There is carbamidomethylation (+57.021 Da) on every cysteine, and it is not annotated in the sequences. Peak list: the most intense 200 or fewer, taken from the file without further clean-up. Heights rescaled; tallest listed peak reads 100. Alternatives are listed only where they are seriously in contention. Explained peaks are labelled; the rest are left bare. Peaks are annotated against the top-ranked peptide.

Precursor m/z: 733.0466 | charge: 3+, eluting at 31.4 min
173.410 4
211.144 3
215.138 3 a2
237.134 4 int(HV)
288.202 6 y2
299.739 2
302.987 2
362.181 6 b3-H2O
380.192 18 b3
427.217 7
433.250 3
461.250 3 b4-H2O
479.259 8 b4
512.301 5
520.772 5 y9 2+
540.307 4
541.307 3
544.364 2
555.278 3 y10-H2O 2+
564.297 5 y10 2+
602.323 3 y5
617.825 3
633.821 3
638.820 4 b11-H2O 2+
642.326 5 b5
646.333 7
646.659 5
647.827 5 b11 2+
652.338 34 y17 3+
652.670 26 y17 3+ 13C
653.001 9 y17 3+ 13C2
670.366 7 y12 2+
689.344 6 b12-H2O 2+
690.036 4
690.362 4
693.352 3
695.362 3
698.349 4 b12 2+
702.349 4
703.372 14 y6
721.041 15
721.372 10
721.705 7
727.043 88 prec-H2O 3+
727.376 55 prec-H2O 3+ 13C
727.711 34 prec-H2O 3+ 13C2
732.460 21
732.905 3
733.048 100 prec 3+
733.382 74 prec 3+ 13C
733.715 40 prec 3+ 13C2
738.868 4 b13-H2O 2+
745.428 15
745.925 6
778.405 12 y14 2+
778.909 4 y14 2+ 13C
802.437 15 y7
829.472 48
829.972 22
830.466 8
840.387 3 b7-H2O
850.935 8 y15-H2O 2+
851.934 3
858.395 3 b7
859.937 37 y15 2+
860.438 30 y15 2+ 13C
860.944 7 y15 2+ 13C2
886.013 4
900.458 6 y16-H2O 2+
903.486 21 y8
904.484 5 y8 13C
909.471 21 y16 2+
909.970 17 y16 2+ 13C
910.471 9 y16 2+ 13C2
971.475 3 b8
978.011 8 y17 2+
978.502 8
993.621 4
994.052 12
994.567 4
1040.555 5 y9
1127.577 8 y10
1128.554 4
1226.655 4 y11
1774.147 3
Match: ELHVYSEIVSHTVTANELR 0.99
Modifications: none
Chemical formula: C96H153N27O32
Calculated monoisotopic mass: 2196.1175 Da
Share of listed intensity explained: 75%
Cleavages seen: 13 of 18
Species: Ferrimicrobium acidiphilum
Observed mass: 2196.118 Da
Order not shown by the fragments: E1-L2, S6-E7, A15-E17, L18-R19

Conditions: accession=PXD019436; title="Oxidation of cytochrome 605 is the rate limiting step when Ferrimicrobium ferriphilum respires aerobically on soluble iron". The sample comes from Ferrimicrobium acidiphilum DSM 19497. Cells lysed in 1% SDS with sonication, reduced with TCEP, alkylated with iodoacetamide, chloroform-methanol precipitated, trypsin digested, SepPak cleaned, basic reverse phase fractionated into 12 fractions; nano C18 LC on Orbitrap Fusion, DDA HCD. The sample: strain: DSM 19497; material: cells. Digestion was done with trypsin. How were the spectra acquired? On Orbitrap Fusion, using HCD.